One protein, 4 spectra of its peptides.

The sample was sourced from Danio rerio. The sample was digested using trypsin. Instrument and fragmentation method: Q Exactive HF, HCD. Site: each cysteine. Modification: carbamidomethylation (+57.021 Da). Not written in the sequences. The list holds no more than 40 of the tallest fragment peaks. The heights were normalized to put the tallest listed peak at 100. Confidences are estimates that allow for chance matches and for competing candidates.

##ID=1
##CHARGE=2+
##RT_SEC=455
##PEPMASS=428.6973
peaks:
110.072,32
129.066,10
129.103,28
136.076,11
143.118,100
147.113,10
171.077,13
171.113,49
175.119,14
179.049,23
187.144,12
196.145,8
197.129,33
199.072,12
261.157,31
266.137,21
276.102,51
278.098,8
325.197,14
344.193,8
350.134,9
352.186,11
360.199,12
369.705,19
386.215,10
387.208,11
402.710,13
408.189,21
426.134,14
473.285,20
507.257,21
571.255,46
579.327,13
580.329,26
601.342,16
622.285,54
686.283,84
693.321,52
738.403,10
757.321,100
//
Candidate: VADYM[Oxidation]NK
Est. probability: 0.99
Peak identities: y1-H2O = 129.103, imm Y = 136.076, a2 = 143.118, y1 = 147.113, b2 = 171.113, y2 = 261.157, y3-CH4SO = 344.193, internal ADY = 350.134, y3 = 408.189, internal DYM[Oxidation] = 426.134, y4-CH4SO = 507.257, y4 = 571.255, y5-CH4SO = 622.285, y5 = 686.283, y6-CH4SO = 693.321, y6 = 757.321

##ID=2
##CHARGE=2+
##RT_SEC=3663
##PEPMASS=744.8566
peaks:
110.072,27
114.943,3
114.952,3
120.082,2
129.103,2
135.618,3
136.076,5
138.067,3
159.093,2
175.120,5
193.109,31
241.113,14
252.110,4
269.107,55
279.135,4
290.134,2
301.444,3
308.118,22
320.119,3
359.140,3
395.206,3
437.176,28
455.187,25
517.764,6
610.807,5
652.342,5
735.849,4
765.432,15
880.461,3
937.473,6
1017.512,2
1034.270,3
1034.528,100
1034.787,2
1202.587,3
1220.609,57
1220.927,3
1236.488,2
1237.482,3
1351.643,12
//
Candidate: HMWPGDLSAVYGR
Est. probability: 0.99
Peak identities: imm H = 110.072, imm Y = 136.076, imm W = 159.093, y1 = 175.120, a2 = 241.113, b2 = 269.107, y3 = 395.206, b3-H2O = 437.176, b3 = 455.187, y10++ = 517.764, y11++ = 610.807, y6 = 652.342, precursor-H2O++ = 735.849, y7 = 765.432, y8 = 880.461, y9 = 937.473, y10-NH3 = 1017.512, y10 = 1034.528, y11-H2O = 1202.587, y11 = 1220.609, y12 = 1351.643

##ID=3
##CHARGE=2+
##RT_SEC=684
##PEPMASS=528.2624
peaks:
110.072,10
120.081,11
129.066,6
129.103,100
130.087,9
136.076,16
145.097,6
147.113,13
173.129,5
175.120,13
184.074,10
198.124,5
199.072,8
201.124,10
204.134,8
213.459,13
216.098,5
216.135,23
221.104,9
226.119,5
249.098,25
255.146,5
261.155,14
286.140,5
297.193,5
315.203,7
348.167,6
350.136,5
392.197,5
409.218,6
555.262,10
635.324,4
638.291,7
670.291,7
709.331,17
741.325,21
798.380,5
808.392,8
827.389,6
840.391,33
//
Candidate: SKVADYMNK
Est. probability: 0.99
Peak identities: y1-H2O = 129.103, y1-NH3 = 130.087, imm Y = 136.076, y1 = 147.113, b2-H2O = 198.124, b2 = 216.135, y2 = 261.155, internal VAD = 286.140, b3-H2O = 297.193, b3 = 315.203, internal ADY = 350.136, y3 = 392.197, y4 = 555.262, y5 = 670.291, y6 = 741.325, y7 = 840.391

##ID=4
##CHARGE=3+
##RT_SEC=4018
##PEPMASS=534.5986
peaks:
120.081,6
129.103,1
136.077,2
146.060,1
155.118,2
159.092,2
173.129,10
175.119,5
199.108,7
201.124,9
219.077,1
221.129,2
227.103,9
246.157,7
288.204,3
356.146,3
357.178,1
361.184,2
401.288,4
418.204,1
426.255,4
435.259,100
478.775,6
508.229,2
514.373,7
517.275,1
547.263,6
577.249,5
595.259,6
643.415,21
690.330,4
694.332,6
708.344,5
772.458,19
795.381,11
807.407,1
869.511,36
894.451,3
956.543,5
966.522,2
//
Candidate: GHGAGGASIVTFWDAR
Est. probability: 0.99
Peak identities: imm F = 120.081, imm W = 159.092, y1 = 175.119, y2 = 246.157, y3 = 361.184, b7 = 508.229, y4 = 547.263, b8-H2O = 577.249, b8 = 595.259, b9-H2O = 690.330, y5 = 694.332, b9 = 708.344, y6 = 795.381, b10 = 807.407, y7 = 894.451
Further peaks fit a co-eluting peptide: LSPEELLLR, 2+, precursor 535.32. Ions: b2 = 201.124, y2 = 288.204, y3 = 401.288, y4 = 514.373, y5 = 643.415, y6 = 772.458, y7 = 869.511, y8 = 956.543

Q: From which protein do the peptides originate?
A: Alpha-amylase (amy2a, Q6P5J0).

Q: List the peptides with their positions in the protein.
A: SKVADYMNK (192-200), VADYMNK (194-200), HMWPGDLSAVYGR (216-228), GHGAGGASIVTFWDAR (319-334).

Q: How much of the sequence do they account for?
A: Of 512 residues, they cover 38 (7%).